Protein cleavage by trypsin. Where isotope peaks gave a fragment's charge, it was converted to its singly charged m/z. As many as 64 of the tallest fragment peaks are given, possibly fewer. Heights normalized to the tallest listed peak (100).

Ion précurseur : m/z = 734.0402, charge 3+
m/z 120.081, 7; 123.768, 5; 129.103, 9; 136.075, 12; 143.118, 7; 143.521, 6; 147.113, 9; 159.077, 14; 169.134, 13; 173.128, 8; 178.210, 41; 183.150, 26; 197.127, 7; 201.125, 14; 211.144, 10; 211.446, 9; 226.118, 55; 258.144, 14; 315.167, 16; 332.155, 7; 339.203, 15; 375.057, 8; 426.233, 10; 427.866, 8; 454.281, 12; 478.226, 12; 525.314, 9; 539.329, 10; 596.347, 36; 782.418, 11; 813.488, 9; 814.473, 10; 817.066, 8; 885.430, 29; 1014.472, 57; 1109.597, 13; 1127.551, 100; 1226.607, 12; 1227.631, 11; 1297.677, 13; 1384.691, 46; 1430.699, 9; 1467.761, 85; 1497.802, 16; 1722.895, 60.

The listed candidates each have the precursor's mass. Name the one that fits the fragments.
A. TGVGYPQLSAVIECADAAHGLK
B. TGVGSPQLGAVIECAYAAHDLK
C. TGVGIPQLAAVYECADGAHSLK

Result: A, TGVGYPQLSAVIECADAAHGLK. Totals of matched b and y ions: 17 for A, 4 for B and 4 for C.

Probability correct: 0.99
What each peak is: 1127.55: y(11), 1722.90: y(17), 1014.47: y(10), 226.12: int. PQ, 1384.69: y(14), 596.35: y(6), 885.43: y(9), 1497.80: y(15), 315.17: b(4), 339.20: int. PQL, 258.14: b(3), 159.08: b(2), 201.13: int. LS, 1297.68: y(13), 136.08: Y immonium, 454.28: y(4), 478.23: b(5), 1226.61: y(12), 782.42: y(8), 426.23: int. PQLS, 147.11: y(1), 129.10: y(1)-18, 525.31: y(5), 173.13: int. LS-28